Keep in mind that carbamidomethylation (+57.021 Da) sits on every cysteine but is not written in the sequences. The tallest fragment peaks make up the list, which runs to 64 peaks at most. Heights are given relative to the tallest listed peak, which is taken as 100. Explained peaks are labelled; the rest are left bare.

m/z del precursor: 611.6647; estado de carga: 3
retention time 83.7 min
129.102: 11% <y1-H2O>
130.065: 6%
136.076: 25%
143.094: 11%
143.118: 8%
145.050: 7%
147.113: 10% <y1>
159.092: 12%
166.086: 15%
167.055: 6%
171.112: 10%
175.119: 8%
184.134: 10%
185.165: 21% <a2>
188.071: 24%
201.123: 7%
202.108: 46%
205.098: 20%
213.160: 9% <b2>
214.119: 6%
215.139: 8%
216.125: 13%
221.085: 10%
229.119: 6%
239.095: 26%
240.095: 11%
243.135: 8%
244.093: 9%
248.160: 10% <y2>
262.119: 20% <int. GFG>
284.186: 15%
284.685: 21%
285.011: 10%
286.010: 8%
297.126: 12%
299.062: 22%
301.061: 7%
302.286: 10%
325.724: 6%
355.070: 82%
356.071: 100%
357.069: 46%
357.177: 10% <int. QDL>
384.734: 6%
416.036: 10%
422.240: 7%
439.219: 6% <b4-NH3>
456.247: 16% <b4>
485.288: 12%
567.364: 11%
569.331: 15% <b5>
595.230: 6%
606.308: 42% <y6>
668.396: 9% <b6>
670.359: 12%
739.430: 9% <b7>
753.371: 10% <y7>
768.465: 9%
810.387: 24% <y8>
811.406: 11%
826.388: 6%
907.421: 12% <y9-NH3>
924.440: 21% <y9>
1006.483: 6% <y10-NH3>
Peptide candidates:
1. LVQDLVAAVNGFGSDVTK - 99%
Monoisotopic mass: 1831.9680 Da | Precursor error: +2.3 ppm | Explained intensity: 26% | Bonds covered: 11 of 17 | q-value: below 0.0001 | Taxon: Ectocarpus siliculosus | Measured neutral mass: 1831.972 Da

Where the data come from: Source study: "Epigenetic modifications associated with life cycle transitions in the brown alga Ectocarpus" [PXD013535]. The analysed material came from Ectocarpus siliculosus. Conditions of this sample: strain: Ec32; material: histones from isolated nuclei; extract: acid-extracted histones, SDS-PAGE gel band, protease digest. Proteolysis was carried out with trypsin. The instrument in this experiment was Q Exactive HF-X; ions were fragmented by HCD.